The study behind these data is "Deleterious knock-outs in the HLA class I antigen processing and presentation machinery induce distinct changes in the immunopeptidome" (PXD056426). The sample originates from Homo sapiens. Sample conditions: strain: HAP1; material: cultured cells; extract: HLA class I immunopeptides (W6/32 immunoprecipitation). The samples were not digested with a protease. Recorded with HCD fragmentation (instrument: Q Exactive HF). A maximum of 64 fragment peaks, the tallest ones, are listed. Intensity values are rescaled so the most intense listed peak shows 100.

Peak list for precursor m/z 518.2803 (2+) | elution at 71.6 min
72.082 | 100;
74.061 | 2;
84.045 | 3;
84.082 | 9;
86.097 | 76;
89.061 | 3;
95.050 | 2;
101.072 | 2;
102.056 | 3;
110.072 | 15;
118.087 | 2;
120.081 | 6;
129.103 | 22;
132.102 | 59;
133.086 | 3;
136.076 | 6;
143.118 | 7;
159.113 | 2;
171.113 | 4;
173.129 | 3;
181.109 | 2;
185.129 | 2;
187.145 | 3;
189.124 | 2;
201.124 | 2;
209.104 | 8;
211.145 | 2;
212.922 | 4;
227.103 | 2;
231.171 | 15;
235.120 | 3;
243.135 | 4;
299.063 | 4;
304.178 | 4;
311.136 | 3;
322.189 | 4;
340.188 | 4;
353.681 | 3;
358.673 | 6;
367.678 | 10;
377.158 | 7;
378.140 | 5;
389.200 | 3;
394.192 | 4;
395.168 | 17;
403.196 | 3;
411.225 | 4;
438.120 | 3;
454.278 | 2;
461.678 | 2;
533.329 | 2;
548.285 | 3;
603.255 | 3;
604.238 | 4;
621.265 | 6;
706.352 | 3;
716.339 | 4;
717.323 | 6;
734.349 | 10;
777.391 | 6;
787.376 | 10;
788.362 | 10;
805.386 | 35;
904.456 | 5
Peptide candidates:
#1 QEHPELAVL (99%)
Mods: none; Chemical formula: C46H74N12O15; Monoisotopic mass: 1034.5397 Da; Mass error: +6.2 ppm; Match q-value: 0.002; Order not shown by the fragments: Q1-H3, P4-E5
Fragment ions: [(132.102, "y1"), (231.171, "y2"), (395.168, "b3"), (621.265, "b5"), (311.136, "b5^2"), (734.349, "b6"), (367.678, "b6^2"), (805.386, "b7"), (403.196, "b7^2"), (904.456, "b8"), (377.158, "b3-H2O"), (378.140, "b3-NH3"), (603.255, "b5-H2O"), (604.238, "b5-NH3"), (716.339, "b6-H2O"), (717.323, "b6-NH3"), (358.673, "b6-H2O^2"), (787.376, "b7-H2O"), (788.362, "b7-NH3"), (394.192, "b7-H2O^2"), (101.072, "a1"), (706.352, "a6"), (777.391, "a7"), (143.118, "internal AV-CO"), (171.113, "internal AV"), (185.129, "internal LA"), (227.103, "internal PE"), (235.120, "internal HP"), (243.135, "internal EL"), (340.188, "internal PEL"), (411.225, "internal PELA"), (72.082, "immonium V"), (84.045, "immonium E-H2O"), (86.097, "immonium L/I"), (102.056, "immonium E"), (110.072, "immonium H")]